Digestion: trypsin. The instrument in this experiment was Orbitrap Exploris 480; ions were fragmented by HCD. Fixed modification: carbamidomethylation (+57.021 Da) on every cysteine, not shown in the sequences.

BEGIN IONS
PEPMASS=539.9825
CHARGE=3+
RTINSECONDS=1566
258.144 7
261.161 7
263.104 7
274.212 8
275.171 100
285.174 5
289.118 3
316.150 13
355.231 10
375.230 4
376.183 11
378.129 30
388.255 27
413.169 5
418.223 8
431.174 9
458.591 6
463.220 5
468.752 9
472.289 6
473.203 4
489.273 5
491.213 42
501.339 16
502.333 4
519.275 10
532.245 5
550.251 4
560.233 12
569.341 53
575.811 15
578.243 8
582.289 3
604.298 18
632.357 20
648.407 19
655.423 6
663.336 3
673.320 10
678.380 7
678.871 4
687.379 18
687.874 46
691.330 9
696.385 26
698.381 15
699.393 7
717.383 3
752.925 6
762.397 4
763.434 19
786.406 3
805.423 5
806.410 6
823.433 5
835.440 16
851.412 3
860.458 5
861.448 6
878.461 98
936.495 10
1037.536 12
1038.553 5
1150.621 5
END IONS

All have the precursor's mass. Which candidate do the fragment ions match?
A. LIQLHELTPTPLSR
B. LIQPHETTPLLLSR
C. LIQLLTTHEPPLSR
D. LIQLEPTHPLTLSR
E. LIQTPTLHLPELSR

The answer is C, LIQLLTTHEPPLSR.

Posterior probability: 99%
Annotated peaks: y5++ 285.174 | b3 355.231 | y3 375.230 | y7++ 418.223 | y8++ 468.752 | y4 472.289 | y9++ 519.275 | y5 569.341 | y10++ 575.811 | y11++ 632.357 | y12-H2O++ 687.379 | y12-NH3++ 687.874 | y12++ 696.385 | y6 698.381 | y13++ 752.925 | y7 835.440 | y8 936.495 | y9 1037.536 | y10 1150.621